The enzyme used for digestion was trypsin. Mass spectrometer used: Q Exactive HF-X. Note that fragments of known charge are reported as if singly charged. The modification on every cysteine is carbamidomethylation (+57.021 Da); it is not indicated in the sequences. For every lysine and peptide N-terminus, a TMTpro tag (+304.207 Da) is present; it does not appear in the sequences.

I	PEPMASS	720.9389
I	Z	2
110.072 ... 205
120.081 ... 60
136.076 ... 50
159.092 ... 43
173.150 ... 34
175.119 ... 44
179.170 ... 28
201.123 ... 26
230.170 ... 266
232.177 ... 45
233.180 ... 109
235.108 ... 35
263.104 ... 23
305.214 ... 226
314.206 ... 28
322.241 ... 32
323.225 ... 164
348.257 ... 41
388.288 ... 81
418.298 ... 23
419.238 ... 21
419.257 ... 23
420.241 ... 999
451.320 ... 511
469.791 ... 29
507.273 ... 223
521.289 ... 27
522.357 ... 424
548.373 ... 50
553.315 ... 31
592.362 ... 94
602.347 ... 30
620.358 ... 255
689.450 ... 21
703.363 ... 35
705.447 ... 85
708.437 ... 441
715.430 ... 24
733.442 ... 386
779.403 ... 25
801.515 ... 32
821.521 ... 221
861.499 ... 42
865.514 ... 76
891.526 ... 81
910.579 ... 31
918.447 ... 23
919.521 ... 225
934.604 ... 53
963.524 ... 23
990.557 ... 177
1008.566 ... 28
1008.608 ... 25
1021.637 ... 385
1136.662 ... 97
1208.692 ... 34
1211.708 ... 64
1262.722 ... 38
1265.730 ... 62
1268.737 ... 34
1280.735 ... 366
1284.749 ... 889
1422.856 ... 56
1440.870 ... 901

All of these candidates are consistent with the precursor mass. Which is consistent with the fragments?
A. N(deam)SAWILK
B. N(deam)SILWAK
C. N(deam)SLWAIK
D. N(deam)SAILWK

N(deam)SILWAK, listed as B.

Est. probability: 0.99
Labelled peaks:
ion	m/z
imm(W)	159.092
int. SI	201.123
intact tag	305.214
int. SIL	314.206
b1	420.241
y1	451.320
b2	507.273
y2	522.357
a3	592.362
b3-H2O	602.347
b3	620.358
a4	705.447
y3	708.437
b4-H2O	715.430
b4	733.442
y4	821.521
a5	891.526
b5	919.521
y5	934.604
b6	990.557
y6	1021.637
precursor	1440.870